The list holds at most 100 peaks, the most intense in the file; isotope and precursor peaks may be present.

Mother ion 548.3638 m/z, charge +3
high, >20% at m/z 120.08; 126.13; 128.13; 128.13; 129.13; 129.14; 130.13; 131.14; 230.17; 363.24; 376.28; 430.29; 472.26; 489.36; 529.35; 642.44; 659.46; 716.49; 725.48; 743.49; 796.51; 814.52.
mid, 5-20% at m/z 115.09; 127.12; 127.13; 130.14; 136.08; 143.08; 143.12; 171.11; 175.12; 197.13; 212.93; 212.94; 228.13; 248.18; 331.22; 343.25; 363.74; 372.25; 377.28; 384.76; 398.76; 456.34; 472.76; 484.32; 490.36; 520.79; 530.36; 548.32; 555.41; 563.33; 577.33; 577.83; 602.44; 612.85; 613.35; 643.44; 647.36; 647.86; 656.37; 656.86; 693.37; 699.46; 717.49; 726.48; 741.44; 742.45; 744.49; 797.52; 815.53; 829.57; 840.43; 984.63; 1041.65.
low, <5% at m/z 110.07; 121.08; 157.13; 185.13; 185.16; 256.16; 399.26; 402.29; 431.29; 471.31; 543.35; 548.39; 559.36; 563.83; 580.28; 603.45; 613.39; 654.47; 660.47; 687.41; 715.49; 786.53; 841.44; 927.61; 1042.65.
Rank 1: (+229.16)-TVVLTALGGILK(+229.16)
How sure: 0.99
Mods: a TMT 6/10/11-plex tag on the N-terminus and a TMT 6/10/11-plex tag on K12
Matched intensity: 68%
Protein match: Myoglobin (MB, P68082)
Protein positions: 67-78
Organism: Equus caballus
Precursor neutral mass: 1642.070 Da
Termini: one end was not made by the enzyme
Residues the ladder does not order: none
Fragment ions:
489.36,y2
376.28,y1
529.35,b3
716.49,y5
814.52,b6
725.48,b5-H2O
642.44,b4
128.13,reporter
743.49,b5
230.17,cleaved tag
430.29,b2
131.14,reporter
129.14,reporter
128.13,reporter
659.46,y4
796.51,b6-H2O
129.13,reporter
130.13,reporter
126.13,reporter
717.49,y5 iso1
127.12,reporter
815.53,b6 iso1
490.36,y2 iso1
1041.65,b9
530.36,b3 iso1
726.48,b5-H2O iso1
130.14,reporter
602.44,y3
143.12,int. LG-CO
228.13,int. LGG
127.13,reporter
744.49,b5 iso1
829.57,y6
377.28,y1 iso1
331.22,b1
643.44,b4 iso1
797.52,b6-H2O iso1
171.11,int. LG
699.46,y5-NH3
984.63,b8
927.61,b7
399.26,int. LTAL
157.13,int. AL-CO
1042.65,b9 iso1
603.45,y3 iso1
660.47,y4 iso1
715.49,a5
786.53,a6
431.29,b2 iso1
185.13,int. AL
402.29,a2

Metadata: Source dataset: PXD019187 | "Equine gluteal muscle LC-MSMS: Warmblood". The sample under study is from Equus caballus. Sample details: strain: Warmblood; material: gluteus medius muscle; mixed groups: myofibrillar myopathy and control horses in one TMT10 set; extract: RIPA buffer protein extract, tryptic peptides. Enzyme: trypsin. MS instrument: Q Exactive HF.